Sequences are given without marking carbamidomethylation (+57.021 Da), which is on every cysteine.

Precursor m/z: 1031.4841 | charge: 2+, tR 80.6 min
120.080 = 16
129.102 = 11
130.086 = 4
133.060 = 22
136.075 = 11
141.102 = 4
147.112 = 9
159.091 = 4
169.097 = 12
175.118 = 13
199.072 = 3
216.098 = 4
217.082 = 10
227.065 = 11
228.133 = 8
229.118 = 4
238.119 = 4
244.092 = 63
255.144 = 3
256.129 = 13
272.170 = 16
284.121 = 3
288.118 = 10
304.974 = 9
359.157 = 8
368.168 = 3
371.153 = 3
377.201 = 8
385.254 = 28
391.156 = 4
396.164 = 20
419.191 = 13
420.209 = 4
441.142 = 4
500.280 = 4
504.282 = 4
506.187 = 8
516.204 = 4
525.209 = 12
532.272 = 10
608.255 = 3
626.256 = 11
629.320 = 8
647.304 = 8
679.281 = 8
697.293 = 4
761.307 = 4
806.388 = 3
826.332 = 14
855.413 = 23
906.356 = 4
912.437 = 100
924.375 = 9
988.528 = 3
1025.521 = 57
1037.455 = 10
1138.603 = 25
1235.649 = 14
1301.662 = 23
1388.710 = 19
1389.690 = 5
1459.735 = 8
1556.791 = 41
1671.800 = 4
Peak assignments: y1 175.118, y2 272.170, y3 385.254, y4 500.280, y5 629.320, y7 855.413, y8 912.437, y9 1025.521, y10 1138.603, y11 1301.662, y12 1388.710, y13 1459.735, y14 1556.791, y15 1671.800, b2 244.092, b3 391.156, b4 506.187, b7 761.307, b8 924.375, b9 1037.455, y2-NH3 255.144, b2-NH3 227.065, b8-H2O 906.356, a2 216.098, int PA-CO 141.102, int PA 169.097, int DL 229.118, int PAS-H2O 238.119, int PAS 256.129, int DPA 284.121, int DPAS 371.153, int PASY 419.191, int PASYI 532.272, imm. F 120.080, imm. Y 136.075
Top candidate: DQFDPASYIIGPEEDLPR - 0.99
Modified residues: none; Theoretical neutral mass: 2060.9691 Da; Precursor error: -7.5 ppm; Explained intensity: 72%; Species: Mus musculus; Observed mass: 2060.954 Da; Order not shown by the fragments: D1-Q2, P12-E13

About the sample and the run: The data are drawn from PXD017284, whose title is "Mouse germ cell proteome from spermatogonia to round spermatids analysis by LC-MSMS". This sample is of Mus musculus origin. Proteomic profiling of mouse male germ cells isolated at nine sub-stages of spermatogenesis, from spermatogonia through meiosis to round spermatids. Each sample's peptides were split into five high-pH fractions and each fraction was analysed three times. Recorded for this sample: material: male germ cells; fraction: fraction 1. Proteins were subjected to digestion with trypsin. These are HCD spectra acquired on Q Exactive HF.